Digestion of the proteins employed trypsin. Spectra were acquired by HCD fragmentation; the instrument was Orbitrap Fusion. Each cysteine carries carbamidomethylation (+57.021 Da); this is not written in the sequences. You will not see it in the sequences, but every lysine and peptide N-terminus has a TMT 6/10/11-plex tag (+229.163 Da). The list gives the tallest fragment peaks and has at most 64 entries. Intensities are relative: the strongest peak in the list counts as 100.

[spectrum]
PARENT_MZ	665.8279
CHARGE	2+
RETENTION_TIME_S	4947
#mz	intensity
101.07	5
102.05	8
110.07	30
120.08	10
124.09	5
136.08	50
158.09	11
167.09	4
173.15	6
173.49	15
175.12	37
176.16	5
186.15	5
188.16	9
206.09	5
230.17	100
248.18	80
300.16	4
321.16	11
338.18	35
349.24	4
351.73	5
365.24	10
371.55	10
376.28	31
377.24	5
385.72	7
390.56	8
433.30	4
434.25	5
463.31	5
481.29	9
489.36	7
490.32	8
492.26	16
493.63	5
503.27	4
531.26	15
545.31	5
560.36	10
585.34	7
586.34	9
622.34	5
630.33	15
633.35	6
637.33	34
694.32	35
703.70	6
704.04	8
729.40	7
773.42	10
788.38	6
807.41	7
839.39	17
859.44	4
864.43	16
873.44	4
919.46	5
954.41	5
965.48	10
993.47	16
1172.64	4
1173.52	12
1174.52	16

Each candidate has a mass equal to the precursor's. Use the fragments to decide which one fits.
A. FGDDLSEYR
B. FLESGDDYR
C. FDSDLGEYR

Which one? C, FDSDLGEYR.

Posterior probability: 0.99
Annotation: 102.05 -> immonium E, 120.08 -> immonium F, 136.08 -> immonium Y, 158.09 -> y1-NH3+, 175.12 -> y1+, 230.17 -> cleaved tag, 300.16 -> int LGE, 321.16 -> y2-NH3+, 338.18 -> y2+, 349.24 -> a1+, 377.24 -> b1+, 492.26 -> b2+, 637.33 -> y5+, 694.32 -> b4+, 807.41 -> b5+, 839.39 -> y7+, 864.43 -> b6+, 954.41 -> y8+, 965.48 -> a7+, 993.47 -> b7+